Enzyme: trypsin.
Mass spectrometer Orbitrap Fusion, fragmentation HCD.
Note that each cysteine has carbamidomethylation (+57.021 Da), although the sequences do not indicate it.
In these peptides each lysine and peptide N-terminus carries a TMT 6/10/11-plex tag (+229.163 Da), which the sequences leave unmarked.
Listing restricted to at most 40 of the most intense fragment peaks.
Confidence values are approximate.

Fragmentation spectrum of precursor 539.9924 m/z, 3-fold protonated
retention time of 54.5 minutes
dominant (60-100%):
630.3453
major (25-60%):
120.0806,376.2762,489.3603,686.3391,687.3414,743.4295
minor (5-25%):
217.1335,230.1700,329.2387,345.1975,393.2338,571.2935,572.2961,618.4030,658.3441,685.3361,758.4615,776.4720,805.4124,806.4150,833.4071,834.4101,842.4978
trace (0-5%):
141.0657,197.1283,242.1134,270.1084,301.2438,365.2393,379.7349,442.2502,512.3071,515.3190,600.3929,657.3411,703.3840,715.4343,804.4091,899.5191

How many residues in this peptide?
Number of residues: 10.

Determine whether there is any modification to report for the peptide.
The answer is no.

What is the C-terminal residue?
Lysine [K].

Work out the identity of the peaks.
376.2762 is y1, 489.3603 is y2, 618.4030 is y3, 776.4720 is y5, 329.2387 is b1, 515.3190 is b2, 630.3453 is b3, 743.4295 is b4, 842.4978 is b5, 899.5191 is b6, 600.3929 is y3-H2O, 758.4615 is y5-H2O, 379.7349 is y5-H2O++, 301.2438 is a1, 715.4343 is a4, 230.1700 is whole tag

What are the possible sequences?
VWDIVGTELK (very strong, 99%)

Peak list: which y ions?
y1, y2, y3 and y5.

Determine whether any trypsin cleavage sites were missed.
It has none.

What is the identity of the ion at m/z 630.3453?
m/z 630.3453 is due to b3, that is, the first 3 residues (VWD), charge 1+.